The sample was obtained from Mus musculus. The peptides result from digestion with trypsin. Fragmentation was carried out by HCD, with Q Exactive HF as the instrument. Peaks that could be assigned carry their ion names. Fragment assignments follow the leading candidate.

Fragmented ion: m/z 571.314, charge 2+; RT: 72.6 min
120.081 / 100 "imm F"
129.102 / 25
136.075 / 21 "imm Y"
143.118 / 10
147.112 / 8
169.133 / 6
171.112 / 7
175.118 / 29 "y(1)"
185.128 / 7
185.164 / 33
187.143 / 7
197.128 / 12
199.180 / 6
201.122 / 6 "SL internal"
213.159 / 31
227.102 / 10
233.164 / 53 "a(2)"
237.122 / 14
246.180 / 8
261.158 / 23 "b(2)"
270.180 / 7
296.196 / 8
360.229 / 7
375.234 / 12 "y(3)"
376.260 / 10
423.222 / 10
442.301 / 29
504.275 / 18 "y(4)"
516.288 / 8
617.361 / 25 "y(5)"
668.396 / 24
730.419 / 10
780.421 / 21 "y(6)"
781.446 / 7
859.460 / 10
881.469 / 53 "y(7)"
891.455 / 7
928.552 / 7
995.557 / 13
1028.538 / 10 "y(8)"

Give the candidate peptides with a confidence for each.
LFTYLESLR
Certainty: confident, 99%
Further peaks fit a co-eluting peptide: VLFLPEPVVK [z=2] - y(1) = 147.112; b(2) = 213.159; y(2) = 246.180; b(3) = 360.229; y(4) = 442.301; y(6) = 668.396; y(8) = 928.552